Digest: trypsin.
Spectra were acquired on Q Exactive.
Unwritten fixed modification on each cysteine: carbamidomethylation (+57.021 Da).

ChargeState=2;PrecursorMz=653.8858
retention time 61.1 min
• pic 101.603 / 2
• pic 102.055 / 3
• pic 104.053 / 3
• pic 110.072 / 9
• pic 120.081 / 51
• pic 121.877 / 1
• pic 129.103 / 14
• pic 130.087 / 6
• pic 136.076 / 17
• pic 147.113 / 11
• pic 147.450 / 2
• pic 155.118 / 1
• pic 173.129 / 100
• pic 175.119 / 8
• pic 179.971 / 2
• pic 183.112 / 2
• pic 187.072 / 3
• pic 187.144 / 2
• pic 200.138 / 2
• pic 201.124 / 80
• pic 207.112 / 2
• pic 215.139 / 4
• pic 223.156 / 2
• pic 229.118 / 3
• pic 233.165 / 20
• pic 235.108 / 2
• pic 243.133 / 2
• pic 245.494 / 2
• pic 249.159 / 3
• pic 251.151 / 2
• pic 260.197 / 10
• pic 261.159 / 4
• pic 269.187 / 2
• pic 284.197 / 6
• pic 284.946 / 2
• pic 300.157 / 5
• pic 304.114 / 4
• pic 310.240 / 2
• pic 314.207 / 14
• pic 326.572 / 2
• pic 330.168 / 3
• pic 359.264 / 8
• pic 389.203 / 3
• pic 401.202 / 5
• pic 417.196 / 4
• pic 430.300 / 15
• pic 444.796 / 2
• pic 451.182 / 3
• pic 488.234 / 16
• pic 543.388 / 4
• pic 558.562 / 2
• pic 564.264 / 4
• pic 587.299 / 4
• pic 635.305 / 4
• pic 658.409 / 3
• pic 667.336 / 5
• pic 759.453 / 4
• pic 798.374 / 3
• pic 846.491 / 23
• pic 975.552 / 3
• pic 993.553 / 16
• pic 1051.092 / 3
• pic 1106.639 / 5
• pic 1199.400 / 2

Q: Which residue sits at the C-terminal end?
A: Lysine, K.

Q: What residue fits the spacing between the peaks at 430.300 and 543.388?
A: Delta = 113.088; match: leucine or isoleucine (L/I) (residue mass 113.084).

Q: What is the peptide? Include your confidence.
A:
- SLLFSTDIAVIK, near certain

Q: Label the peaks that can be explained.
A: 120.08 -> Imm-F; 129.10 -> y1-H2O+; 130.09 -> y1-NH3+; 147.11 -> y1+; 173.13 -> a2+; 183.11 -> b2-H2O+; 201.12 -> b2+; 207.11 -> internal FS-CO; 229.12 -> internal DI; 233.17 -> internal LF-CO; 235.11 -> internal FS; 260.20 -> y2+; 261.16 -> internal LF; 284.20 -> internal IAV; 300.16 -> internal DIA; 304.11 -> internal STD; 314.21 -> b3+; 359.26 -> y3+; 401.20 -> internal TDIA; 417.20 -> internal STDI; 430.30 -> y4+; 451.18 -> internal FSTD; 543.39 -> y5+; 658.41 -> y6+; 759.45 -> y7+; 846.49 -> y8+; 975.55 -> y9-H2O+; 993.55 -> y9+; 1106.64 -> y10+

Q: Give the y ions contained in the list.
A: y1, y2, y3, y4, y5, y6, y7, y8, y9 and y10.